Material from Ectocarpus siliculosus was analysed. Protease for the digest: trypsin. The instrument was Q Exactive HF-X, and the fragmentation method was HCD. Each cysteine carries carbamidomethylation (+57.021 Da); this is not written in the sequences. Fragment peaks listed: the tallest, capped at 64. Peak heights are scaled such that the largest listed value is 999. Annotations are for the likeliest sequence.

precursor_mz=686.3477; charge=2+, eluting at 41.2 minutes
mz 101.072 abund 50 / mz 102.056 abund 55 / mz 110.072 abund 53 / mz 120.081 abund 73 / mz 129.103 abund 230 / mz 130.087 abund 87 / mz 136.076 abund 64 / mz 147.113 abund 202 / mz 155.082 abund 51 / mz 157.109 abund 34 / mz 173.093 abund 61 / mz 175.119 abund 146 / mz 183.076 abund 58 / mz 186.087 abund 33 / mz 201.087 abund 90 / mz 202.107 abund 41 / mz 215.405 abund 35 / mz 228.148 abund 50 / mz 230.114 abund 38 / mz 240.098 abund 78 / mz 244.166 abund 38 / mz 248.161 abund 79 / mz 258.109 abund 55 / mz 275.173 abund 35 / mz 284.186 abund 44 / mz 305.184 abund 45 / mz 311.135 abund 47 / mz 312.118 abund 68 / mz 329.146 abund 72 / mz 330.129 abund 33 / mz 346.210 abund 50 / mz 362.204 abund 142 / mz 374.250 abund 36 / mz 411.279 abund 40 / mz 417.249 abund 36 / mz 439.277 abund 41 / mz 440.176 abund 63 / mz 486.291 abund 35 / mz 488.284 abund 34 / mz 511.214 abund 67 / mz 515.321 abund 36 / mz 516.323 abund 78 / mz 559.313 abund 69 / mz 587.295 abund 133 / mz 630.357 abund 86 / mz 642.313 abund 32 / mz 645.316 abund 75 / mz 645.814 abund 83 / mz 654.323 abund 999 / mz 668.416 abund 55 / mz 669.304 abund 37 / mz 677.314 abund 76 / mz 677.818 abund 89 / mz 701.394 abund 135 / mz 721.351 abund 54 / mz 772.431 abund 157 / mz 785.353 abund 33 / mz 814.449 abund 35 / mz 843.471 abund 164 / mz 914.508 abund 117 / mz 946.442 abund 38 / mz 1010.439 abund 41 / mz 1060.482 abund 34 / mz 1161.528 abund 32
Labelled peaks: y1 +K (147.113), y3 +GA (275.173), y4 +A (346.210), y5 +A (417.249), y6 +A (488.284), y7 +A (559.313), y8 +A (630.357), y9 +A (701.394), y10 +A (772.431), y11 +A (843.471), y12 +A (914.508), b2 +EA (201.087), b3 +E (330.129), y1-18 (129.103), y1-17 (130.087), b2-18 (183.076), b3-18 (312.118), b4-18 (440.176), b5-18 (511.214), a1 (102.056), a2 (173.093), internal AEQ-18 (311.135), internal AEQ (329.146), imm. Q (101.072)
Proposed sequence: EAEQAAAAAAAAAGAK
Reliability: high, 99%
Modifications: none
Chemical formula: C56H94N18O22
Backbone bonds with an ion: 13 of 15
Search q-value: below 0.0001
From protein: GBP5, guanylate-binding protein (Divergent) (GBP5, D8LC12)
Residues: 808-823
Protein's organism: Ectocarpus siliculosus
Order not shown by the fragments: E1-A2, G14-A15
Probably mixed in: RAPFDM[Oxidation]FEGGTK [z=2] - b2 (228.148), y2 (248.161), y3 (305.184), y4 (362.204), b5 (587.295), y7 (785.353), b8 (1010.439)